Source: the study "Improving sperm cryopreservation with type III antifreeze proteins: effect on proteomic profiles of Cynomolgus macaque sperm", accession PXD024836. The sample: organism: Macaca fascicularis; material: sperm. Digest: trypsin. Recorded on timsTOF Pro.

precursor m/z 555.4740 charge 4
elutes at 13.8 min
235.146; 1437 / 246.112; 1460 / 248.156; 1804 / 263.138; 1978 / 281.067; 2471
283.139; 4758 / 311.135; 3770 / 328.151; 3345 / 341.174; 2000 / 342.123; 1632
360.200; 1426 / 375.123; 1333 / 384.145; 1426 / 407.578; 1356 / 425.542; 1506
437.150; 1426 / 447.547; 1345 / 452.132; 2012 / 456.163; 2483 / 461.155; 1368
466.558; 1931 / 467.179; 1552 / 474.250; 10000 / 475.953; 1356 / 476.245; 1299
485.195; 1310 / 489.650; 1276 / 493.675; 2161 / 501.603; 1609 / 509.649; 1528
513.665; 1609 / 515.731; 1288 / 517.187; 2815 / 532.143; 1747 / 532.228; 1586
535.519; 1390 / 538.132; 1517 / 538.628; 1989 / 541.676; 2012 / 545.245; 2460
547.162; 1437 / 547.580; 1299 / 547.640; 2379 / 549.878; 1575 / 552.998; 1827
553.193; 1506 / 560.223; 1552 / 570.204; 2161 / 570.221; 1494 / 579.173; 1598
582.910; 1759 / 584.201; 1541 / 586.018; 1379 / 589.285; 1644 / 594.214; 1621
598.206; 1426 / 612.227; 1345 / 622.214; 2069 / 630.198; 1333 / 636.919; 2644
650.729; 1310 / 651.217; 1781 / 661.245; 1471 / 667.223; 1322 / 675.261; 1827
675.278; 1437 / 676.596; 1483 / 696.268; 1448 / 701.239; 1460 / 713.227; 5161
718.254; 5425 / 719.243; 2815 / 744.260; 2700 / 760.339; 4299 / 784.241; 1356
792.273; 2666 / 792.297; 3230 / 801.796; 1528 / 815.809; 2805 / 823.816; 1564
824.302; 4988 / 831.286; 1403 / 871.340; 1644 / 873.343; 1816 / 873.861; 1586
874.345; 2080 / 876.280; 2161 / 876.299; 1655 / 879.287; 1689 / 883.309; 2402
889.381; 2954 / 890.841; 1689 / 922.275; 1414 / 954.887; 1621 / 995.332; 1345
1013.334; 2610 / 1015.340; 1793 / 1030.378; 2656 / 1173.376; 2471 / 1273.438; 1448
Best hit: YFYVC(cam)HYC(cam)HEGNDPETK (99%)
Modified residues: carbamidomethylation on C5 and carbamidomethylation on C8; Elemental formula: C98H131N25O31S2; Calculated mass: 2217.8884 Da; Error: -9.7 ppm; Matched intensity: 24%; Backbone bonds with an ion: 8 of 16; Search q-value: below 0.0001
Explained peaks: y4 (474.250) | a2 (283.139) | y7 (760.339) | b2 (311.135) | PET internal (328.151) | y8 (889.381) | b12++ (815.809) | y15+++ (636.919) | b13++ (873.343) | y2 (248.156) | y5 (589.285) | y15++ (954.887) | y13++ (823.816) | YVC(cam)H internal (560.223) | y11++ (675.278) | GNDP internal (384.145) | C(cam)HY internal (461.155)